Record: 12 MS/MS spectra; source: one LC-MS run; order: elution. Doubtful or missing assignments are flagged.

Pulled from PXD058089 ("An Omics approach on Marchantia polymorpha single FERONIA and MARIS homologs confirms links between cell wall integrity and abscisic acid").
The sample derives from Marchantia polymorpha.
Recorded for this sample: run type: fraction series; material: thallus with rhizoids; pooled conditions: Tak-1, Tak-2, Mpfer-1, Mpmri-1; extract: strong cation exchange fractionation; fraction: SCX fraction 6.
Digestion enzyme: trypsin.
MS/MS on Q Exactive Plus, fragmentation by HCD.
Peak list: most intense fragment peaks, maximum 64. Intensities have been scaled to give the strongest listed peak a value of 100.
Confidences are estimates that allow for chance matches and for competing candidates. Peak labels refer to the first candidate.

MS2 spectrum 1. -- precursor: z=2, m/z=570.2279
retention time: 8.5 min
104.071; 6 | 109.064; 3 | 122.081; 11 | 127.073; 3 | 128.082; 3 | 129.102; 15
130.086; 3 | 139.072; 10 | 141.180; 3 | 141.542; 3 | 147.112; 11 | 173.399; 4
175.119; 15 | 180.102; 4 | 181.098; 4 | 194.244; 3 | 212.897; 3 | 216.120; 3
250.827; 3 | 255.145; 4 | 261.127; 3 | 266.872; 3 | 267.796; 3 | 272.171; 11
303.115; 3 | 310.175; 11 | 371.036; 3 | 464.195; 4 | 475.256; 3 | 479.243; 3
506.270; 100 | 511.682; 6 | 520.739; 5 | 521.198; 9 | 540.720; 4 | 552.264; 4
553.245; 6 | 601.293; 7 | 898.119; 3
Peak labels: none made
Possible sequences: no confident match
Measured neutral mass: 1138.441 Da

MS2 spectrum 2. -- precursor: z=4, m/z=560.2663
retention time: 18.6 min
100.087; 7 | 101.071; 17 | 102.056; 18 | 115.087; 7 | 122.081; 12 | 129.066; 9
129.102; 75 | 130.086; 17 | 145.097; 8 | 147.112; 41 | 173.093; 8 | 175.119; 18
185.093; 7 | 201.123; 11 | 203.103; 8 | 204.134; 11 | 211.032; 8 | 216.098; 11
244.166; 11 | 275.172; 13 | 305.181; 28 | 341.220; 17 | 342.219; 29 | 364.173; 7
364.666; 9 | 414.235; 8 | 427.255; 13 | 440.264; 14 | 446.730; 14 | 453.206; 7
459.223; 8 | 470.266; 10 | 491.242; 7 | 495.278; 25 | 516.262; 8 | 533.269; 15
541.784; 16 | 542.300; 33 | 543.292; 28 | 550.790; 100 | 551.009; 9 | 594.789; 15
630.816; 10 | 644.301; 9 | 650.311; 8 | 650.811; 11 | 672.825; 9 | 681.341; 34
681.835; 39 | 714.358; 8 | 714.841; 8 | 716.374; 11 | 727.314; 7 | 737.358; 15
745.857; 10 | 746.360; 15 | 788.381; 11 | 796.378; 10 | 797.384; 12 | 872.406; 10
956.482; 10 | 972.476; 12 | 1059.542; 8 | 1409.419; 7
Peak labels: none made
Possible sequences: no peptide assigned
Measured neutral mass: 2237.036 Da

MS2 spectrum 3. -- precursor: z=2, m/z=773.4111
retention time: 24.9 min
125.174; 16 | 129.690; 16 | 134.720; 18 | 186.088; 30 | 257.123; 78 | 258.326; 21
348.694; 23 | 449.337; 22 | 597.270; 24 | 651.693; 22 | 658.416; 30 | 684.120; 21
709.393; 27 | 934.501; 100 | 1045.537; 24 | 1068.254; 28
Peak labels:
934.501: y9
257.123: b3
186.088: b2
709.393: y7
1045.537: y10-17
Possible sequences:
* ANAVQQPQPAVHASK, 90%
Formula: C66H108N22O21; Mass error: +1.1 ppm; Measured neutral mass: 1544.808 Da; Order not fixed by the main ion series: A1-N2, V4-Q6, P7-Q8, P9-K15

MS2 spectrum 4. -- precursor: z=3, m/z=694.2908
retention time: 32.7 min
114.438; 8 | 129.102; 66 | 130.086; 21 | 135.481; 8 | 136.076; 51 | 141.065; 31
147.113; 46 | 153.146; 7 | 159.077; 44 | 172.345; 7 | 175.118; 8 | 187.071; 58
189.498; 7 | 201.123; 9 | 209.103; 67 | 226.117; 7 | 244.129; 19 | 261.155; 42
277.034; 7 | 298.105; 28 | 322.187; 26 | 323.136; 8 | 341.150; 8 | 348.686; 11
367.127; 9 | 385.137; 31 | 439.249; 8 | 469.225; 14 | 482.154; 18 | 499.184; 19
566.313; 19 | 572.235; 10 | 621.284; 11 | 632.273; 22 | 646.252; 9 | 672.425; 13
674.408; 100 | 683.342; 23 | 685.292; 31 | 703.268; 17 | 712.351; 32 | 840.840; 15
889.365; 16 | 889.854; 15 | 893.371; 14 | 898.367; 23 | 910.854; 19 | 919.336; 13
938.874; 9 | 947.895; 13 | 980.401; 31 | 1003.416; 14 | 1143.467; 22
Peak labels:
129.102: y1-18
187.071: b2
136.076: immonium Y
147.113: y1
159.077: a2
261.155: y2
980.401: y8
898.367: y14^2
1143.467: y9
130.086: y1-17
244.129: y2-17
910.854: b15^2
889.365: y14-18^2
889.854: y14-17^2
840.840: y13^2
1003.416: y16-18^2
893.371: y7
947.895: y15^2
572.235: y9^2
938.874: y15-18^2
Possible sequences:
* GEVDDKYMYSC[+57.0215]DNKDNK, 98%
Formula: C85H129N23O34S2; Mass error: -0.4 ppm; Measured neutral mass: 2079.851 Da; Order not fixed by the main ion series: G1-E2, D5-M8, C11-D15

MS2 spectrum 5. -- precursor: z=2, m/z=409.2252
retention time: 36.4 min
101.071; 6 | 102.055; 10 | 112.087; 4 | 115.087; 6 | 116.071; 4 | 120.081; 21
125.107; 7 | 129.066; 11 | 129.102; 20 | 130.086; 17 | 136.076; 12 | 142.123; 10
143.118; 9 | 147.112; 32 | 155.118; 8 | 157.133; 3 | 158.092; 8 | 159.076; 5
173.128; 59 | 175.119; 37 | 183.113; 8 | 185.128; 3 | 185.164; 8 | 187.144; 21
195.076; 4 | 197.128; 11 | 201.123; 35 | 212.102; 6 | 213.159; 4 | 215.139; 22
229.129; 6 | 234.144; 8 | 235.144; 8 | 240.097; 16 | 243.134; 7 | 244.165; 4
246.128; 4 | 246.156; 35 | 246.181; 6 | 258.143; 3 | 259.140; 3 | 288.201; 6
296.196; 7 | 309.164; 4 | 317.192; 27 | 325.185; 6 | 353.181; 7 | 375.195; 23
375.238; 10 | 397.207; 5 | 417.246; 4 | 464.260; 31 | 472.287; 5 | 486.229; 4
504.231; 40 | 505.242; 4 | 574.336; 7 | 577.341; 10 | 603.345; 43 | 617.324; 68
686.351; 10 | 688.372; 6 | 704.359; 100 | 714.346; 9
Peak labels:
704.359: y6
617.324: y5
173.128: a2
175.119: y1
246.156: y2
201.123: b2
375.195: y3
215.139: int(LE-28)
686.351: y6-18
102.055: immonium E
158.092: y1-17
183.113: b2-18
243.134: int(LE)
296.196: b3-18
229.129: y2-17
309.164: y5^2
112.087: immonium R-17
486.229: y4-18
Possible sequences:
* LSLEEAR, 85%
* none of these, 15%
Formula: C34H60N10O13; Mass error: +2.1 ppm; Measured neutral mass: 816.436 Da; Order not fixed by the main ion series: L3-E4

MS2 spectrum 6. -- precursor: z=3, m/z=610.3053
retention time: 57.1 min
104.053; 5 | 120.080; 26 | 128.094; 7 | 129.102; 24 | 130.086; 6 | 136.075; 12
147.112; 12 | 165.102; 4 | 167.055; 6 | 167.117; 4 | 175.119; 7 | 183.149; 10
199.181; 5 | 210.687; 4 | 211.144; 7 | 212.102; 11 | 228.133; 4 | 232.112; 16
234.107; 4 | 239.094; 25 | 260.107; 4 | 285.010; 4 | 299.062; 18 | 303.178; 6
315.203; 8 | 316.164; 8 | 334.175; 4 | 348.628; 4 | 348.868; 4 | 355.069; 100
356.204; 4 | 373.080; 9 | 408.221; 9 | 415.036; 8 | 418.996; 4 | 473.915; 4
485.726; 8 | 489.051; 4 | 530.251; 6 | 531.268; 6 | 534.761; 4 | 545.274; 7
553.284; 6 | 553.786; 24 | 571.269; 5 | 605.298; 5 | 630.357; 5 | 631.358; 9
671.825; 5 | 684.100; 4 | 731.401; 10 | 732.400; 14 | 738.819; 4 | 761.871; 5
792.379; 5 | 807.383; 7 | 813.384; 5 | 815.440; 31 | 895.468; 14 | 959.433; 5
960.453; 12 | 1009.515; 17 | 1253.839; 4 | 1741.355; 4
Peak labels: none made
Possible sequences: none found
Measured neutral mass: 1827.894 Da

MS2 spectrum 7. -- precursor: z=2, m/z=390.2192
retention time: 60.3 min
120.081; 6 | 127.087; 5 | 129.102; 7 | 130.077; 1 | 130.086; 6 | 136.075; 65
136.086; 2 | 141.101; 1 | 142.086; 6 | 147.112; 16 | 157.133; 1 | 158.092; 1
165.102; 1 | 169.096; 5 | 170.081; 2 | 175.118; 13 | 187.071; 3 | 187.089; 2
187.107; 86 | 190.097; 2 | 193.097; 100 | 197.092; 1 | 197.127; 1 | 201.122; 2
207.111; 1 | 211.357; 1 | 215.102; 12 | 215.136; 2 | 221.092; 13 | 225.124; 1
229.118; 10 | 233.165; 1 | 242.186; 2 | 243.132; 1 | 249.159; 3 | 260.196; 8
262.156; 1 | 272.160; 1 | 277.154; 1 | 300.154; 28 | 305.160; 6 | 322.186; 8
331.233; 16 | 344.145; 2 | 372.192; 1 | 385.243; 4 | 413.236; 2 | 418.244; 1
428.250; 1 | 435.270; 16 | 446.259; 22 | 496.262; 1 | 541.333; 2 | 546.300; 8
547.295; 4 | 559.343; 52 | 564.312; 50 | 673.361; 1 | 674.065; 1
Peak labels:
193.097: a2
136.075: immonium Y
559.343: y5
300.154: int(LDA)
446.259: y4
331.233: y3
147.112: y1
221.092: b2
229.118: int(LD)
260.196: y2
129.102: y1-18
130.086: y1-17
187.071: int(DA)
249.159: int(YL-28)
413.236: int(LDAL)
242.186: y2-18
201.122: int(LD-28)
541.333: y5-18
277.154: int(YL)
428.250: y4-18
Possible sequences:
* GYLDALK, 90%
Formula: C36H58N8O11; Mass error: +1.7 ppm; Measured neutral mass: 778.424 Da; Order not fixed by the main ion series: G1-Y2

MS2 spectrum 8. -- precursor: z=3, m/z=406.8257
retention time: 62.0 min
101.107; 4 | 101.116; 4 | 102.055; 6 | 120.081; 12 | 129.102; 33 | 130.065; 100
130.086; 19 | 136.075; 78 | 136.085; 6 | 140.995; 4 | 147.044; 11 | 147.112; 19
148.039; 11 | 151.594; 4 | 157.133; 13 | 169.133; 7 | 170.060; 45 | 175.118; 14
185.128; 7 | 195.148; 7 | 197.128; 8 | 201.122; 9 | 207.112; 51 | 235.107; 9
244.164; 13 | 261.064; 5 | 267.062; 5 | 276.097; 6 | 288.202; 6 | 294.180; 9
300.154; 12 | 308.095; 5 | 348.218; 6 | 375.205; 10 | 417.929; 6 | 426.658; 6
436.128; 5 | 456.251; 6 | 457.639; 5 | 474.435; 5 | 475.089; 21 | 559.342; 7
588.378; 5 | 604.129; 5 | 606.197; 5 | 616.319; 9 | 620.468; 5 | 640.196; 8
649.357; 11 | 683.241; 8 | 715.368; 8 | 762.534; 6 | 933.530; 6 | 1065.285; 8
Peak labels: none made
Possible sequences: unknown
Measured neutral mass: 1217.455 Da

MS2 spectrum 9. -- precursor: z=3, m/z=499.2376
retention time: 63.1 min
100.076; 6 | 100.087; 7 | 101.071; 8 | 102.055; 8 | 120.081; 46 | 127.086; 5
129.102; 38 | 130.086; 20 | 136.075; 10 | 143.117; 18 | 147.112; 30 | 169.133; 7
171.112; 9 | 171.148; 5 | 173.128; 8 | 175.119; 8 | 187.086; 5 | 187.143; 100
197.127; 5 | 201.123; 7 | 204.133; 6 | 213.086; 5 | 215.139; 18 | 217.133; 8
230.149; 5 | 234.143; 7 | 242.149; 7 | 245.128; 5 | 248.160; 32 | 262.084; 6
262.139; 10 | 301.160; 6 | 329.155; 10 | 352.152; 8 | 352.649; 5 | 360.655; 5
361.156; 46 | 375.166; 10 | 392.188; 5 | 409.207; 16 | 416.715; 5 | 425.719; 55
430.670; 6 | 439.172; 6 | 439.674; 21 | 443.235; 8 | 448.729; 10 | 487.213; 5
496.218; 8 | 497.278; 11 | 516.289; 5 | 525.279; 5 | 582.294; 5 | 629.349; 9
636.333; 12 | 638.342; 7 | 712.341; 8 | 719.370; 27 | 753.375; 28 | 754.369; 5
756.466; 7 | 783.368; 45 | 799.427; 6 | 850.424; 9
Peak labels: none made
Possible sequences: not identified
Measured neutral mass: 1494.691 Da

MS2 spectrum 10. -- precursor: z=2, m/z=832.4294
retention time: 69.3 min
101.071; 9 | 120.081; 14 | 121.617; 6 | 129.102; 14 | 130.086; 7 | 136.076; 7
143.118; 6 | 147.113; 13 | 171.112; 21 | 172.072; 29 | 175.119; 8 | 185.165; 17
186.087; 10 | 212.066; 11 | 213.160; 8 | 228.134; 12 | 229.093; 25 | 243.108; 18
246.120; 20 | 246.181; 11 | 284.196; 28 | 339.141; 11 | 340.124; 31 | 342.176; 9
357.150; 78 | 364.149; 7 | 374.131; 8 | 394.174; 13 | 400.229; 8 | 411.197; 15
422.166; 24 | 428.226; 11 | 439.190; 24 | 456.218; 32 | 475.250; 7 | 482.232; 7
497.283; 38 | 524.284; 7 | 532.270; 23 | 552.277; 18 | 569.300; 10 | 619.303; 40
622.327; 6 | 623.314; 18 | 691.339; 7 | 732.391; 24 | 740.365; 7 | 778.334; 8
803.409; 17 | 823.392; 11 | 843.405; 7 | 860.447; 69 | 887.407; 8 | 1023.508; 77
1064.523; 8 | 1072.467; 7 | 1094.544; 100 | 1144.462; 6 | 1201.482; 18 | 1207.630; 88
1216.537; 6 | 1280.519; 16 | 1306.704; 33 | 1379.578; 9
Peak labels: none made
Possible sequences: not identified
Measured neutral mass: 1662.844 Da

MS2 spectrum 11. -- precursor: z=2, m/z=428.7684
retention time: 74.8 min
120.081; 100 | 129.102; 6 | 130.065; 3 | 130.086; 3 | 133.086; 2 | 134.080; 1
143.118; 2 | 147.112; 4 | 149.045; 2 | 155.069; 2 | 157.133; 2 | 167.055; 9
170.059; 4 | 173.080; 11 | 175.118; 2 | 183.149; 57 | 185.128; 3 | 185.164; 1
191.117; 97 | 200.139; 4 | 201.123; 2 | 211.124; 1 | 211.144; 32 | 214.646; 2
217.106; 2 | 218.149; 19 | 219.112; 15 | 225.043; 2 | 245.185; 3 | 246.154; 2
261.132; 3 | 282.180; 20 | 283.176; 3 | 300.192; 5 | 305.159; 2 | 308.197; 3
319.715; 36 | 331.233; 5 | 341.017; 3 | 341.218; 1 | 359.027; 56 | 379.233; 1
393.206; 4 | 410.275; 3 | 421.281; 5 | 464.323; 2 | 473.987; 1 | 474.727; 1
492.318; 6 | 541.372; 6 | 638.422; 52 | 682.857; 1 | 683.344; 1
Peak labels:
120.081: immonium F
191.117: a2
183.149: int(PI-28)
638.422: y6
319.715: y6^2
211.144: int(PI)
282.180: int(PLA)
218.149: y2
219.112: b2
129.102: y1-18
492.318: int(PIPLA)
541.372: y5
331.233: y3
421.281: int(PIPL)
147.112: y1
200.139: y2-18
308.197: int(PIP)
410.275: y4-18
185.128: int(LA)
130.086: y1-17
214.646: y4^2
157.133: int(LA-28)
201.123: y2-17
Possible sequences:
* AFPIPLAK, 95%
Formula: C43H69N9O9; Mass error: +0.5 ppm; Measured neutral mass: 855.522 Da; Order not fixed by the main ion series: A1-F2

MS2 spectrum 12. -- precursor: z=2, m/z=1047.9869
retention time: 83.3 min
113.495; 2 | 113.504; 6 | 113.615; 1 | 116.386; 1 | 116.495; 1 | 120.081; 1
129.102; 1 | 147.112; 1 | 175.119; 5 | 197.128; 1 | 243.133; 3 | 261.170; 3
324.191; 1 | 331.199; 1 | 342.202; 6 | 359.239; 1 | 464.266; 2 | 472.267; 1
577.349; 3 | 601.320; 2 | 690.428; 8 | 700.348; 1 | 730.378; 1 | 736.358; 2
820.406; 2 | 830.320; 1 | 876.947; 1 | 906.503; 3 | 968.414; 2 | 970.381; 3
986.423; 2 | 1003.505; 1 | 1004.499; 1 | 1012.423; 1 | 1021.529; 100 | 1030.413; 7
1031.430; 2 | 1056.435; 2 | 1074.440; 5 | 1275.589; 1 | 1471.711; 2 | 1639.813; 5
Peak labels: none made
Possible sequences: none found
Measured neutral mass: 2093.959 Da